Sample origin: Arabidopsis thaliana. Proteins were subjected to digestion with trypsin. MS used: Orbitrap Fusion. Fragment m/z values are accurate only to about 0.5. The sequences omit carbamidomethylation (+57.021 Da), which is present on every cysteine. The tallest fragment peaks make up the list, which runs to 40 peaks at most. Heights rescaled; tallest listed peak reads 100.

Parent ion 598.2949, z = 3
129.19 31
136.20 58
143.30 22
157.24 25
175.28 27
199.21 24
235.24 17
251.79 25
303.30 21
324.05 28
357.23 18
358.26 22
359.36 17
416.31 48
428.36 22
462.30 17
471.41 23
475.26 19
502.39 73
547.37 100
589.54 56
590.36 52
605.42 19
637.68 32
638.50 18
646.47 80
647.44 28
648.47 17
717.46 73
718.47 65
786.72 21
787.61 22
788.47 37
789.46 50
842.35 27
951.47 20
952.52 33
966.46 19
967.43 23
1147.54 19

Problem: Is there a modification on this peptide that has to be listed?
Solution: Yes, the peptide carries oxidation on M4.

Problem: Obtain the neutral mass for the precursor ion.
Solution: 1791.863 Da, calculated as (m/z − 1.00728) × 3.

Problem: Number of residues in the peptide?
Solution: 15 residues.

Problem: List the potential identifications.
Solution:
#1 NKEM[+15.9949]PPEYAAVMIQR, 0.99

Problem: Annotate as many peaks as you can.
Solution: 136.20 is Imm-Y; 157.24 is y_1-H2O; 175.28 is y_1; 303.30 is y_2; 357.23 is b_6(2+); 416.31 is y_3; 547.37 is y_4; 589.54 is y_10(2+); 637.68 is y_11(2+); 646.47 is y_5; 647.44 is y_5 iso1; 717.46 is y_6; 788.47 is y_7; 842.35 is b_7; 951.47 is y_8; 1147.54 is b_10

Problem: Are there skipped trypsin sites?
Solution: The missed-cleavage count is 1, with no cut after K2.

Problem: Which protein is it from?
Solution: BAG family molecular chaperone regulator 7 (BAG7, Q9LVA0), residues 298 to 312; the same sequence is also encoded elsewhere (other genes: 3).

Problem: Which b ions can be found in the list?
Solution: b6, b7 and b10.

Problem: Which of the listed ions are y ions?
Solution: y1, y2, y3, y4, y5, y6, y7, y8, y10 and y11.